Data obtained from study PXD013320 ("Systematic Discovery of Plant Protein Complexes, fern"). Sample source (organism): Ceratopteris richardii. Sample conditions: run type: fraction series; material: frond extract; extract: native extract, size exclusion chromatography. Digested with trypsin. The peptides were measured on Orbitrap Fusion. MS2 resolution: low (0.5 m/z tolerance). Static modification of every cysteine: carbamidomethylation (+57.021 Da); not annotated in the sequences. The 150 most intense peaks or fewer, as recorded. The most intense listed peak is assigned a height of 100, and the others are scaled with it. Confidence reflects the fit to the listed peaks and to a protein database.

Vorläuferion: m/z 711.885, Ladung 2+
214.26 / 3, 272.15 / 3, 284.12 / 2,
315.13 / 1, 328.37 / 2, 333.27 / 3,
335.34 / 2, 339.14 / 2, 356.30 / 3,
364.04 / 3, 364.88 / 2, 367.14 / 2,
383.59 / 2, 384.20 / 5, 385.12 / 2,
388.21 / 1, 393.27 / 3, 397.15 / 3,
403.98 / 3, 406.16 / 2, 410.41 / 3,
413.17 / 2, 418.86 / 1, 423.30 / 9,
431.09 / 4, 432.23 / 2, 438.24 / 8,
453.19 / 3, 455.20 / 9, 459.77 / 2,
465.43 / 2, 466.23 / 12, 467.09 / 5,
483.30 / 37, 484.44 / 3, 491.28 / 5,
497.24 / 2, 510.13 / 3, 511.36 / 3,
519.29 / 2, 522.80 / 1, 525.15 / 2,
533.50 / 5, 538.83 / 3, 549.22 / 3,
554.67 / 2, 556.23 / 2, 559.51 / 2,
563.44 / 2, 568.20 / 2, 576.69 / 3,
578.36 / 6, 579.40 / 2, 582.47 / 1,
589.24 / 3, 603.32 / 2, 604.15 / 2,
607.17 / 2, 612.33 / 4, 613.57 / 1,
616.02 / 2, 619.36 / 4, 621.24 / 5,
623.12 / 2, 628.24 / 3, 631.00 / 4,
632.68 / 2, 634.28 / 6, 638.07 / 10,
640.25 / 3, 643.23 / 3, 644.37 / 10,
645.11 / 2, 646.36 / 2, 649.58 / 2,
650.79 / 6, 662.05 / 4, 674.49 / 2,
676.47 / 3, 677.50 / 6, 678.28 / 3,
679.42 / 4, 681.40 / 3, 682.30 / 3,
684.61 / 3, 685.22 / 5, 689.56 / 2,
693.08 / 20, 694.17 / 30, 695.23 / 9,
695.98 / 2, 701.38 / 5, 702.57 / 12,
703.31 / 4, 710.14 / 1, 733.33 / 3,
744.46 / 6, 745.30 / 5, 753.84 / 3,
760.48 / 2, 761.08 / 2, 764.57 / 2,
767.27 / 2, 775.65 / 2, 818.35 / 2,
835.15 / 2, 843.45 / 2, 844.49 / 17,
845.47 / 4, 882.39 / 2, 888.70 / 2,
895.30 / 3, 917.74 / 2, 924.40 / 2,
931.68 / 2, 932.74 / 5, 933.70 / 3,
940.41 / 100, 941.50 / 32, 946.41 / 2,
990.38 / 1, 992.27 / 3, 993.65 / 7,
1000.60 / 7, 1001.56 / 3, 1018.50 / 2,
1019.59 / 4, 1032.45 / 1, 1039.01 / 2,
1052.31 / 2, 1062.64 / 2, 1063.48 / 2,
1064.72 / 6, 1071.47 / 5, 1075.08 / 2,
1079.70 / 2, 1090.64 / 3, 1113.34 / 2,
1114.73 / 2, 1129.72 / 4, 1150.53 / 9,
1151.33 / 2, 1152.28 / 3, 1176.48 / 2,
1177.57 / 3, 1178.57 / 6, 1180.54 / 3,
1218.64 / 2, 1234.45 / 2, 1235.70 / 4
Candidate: GVNLVPPPPEAYGL
Certainty: 0.99
Also possible: none close
Modifications: none
Monoisotopic mass: 1421.7555 Da
Matched intensity: 32%
Backbone bonds with an ion: 5 of 13
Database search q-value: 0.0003
From protein: Uncharacterized protein (KP509_01G012800, A0A8T2VE79)
Organism: Ceratopteris richardii
Precursor neutral mass: 1421.755 Da
Order taken from the database: G1-L4, P8-E10, A11-L14
Peaks accounted for: 423.30 = y4, 843.45 = y8, 940.41 = y9, 384.20 = b4, 483.30 = b5, 677.50 = b7, 1000.60 = b10, 367.14 = b4-17, 466.23 = b5-17, 563.44 = b6-17, 356.30 = a4, 455.20 = a5, 484.44 = b5 isotope, 941.50 = y9 isotope, 1001.56 = b10 isotope